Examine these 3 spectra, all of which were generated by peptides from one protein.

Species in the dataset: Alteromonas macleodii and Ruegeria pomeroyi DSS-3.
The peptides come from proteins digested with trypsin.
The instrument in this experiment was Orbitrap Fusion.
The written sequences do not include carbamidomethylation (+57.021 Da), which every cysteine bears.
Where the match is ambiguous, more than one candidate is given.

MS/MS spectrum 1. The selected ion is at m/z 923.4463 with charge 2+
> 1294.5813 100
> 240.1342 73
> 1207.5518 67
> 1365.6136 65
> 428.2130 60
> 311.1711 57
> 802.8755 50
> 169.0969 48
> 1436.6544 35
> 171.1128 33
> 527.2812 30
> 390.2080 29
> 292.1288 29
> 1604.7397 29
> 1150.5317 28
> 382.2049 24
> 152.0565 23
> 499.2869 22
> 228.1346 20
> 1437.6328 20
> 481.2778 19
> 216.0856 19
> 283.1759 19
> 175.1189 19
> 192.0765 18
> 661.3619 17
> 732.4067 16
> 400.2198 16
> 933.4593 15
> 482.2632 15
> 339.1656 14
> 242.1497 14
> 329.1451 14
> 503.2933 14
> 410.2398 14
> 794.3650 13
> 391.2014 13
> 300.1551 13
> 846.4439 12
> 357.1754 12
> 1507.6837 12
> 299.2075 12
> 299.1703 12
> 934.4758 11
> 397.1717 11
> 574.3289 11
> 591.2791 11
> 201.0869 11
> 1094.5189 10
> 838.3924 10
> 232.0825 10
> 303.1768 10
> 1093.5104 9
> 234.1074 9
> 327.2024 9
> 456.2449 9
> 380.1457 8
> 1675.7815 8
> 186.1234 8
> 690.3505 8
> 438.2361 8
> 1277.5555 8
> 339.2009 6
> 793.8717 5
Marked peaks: [(169.0969, "int AP"), (171.1128, "b2"), (175.1189, "y1"), (240.1342, "int APA"), (242.1497, "b3"), (303.1768, "y2"), (311.1711, "int APAA"), (339.2009, "b4"), (390.2080, "y3"), (400.2198, "int ALSQ"), (410.2398, "b5"), (481.2778, "b6"), (503.2933, "y4"), (574.3289, "y5"), (661.3619, "y6"), (732.4067, "y7"), (793.8717, "y17-H2O²⁺"), (794.3650, "y17-NH3²⁺"), (802.8755, "y17²⁺"), (838.3924, "y18²⁺"), (846.4439, "y8"), (1093.5104, "y10"), (1094.5189, "y10 iso1"), (1150.5317, "y11"), (1207.5518, "y12"), (1277.5555, "y13-NH3"), (1294.5813, "y13"), (1365.6136, "y14"), (1436.6544, "y15"), (1507.6837, "y16"), (1604.7397, "y17"), (1675.7815, "y18")]
Proposed sequence: AVAPAAASGGCSNASALSQR - 99%

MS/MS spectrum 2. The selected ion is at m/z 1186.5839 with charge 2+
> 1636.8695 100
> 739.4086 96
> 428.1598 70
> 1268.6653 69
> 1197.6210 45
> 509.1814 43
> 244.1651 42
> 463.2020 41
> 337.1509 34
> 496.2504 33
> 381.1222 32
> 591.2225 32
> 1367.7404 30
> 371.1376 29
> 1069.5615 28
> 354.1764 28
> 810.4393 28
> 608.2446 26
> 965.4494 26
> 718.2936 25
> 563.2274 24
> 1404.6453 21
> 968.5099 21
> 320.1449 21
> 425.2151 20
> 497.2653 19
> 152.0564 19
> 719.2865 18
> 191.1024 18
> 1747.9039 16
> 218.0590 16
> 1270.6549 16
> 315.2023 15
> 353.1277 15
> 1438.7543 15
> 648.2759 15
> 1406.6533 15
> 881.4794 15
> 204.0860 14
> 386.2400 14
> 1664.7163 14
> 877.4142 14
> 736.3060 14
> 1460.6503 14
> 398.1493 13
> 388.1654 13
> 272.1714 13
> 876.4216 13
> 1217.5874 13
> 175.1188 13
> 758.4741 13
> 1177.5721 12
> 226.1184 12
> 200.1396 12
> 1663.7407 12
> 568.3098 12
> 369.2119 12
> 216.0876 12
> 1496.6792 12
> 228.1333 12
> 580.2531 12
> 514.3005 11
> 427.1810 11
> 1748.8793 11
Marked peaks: [(200.1396, "a2"), (218.0590, "int CG"), (226.1184, "int QP"), (228.1333, "b2"), (244.1651, "y2"), (315.2023, "y3"), (354.1764, "int PQQ"), (369.2119, "y4-NH3"), (371.1376, "b3-NH3"), (381.1222, "int CGY"), (386.2400, "y4"), (388.1654, "b3"), (425.2151, "int APQQ"), (427.1810, "b4-H2O"), (428.1598, "b4-NH3"), (496.2504, "int PQQAA"), (497.2653, "y5-NH3"), (509.1814, "int CGYQ"), (514.3005, "y5"), (580.2531, "a5"), (591.2225, "b5-NH3"), (608.2446, "b5"), (718.2936, "b6-H2O"), (719.2865, "b6-NH3"), (736.3060, "b6"), (739.4086, "y7"), (810.4393, "y8"), (881.4794, "y9"), (968.5099, "y10"), (1069.5615, "y11"), (1177.5721, "prec-H2O²⁺"), (1197.6210, "y13"), (1268.6653, "y14"), (1367.7404, "y15"), (1404.6453, "b14"), (1438.7543, "y16"), (1636.8695, "y18"), (1747.9039, "y19-NH3")]
Proposed sequence: QVCGYQPTAVAGATSAAPQQAAPK - 99%

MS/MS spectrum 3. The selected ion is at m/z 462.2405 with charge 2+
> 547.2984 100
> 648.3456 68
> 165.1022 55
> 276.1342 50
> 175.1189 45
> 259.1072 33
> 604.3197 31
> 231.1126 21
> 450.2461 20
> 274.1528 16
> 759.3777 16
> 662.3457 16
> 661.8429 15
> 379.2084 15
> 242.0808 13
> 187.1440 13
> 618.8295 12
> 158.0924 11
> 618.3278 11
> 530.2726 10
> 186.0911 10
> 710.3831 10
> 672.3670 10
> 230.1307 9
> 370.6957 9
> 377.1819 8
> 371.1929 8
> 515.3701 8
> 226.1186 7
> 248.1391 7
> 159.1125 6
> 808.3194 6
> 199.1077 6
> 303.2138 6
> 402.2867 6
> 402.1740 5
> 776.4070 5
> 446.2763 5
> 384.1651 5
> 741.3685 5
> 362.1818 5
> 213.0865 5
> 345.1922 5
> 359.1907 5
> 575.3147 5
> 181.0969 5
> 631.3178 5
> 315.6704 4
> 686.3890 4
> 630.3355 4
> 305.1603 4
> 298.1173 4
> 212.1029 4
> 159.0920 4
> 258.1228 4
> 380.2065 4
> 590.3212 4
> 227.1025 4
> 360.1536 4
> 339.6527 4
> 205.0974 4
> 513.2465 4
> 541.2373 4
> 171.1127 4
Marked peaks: [(158.0924, "y1-NH3"), (171.1127, "int TP-CO"), (175.1189, "y1"), (181.0969, "int TP-H2O"), (199.1077, "int TP"), (205.0974, "int GF"), (226.1186, "int PAG"), (248.1391, "a2"), (258.1228, "b2-H2O"), (259.1072, "b2-NH3"), (274.1528, "y5²⁺"), (276.1342, "b2"), (305.1603, "y2-NH3"), (315.6704, "y6-H2O²⁺"), (360.1536, "b3-NH3"), (362.1818, "y3-NH3"), (377.1819, "b3"), (379.2084, "y3"), (450.2461, "y4"), (530.2726, "y5-NH3"), (547.2984, "y5"), (630.3355, "y6-H2O"), (631.3178, "y6-NH3"), (648.3456, "y6"), (759.3777, "y7-NH3"), (776.4070, "y7")]
Proposed sequence: FQTPAGFR - 99%

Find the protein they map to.
Sporulation related protein (SPO2925, Q5LPC3, Ruegeria pomeroyi).

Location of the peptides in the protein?
QVCGYQPTAVAGATSAAPQQAAPK (74-97), AVAPAAASGGCSNASALSQR (185-204), FQTPAGFR (294-301).

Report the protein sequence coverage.
52/386 residues (13%).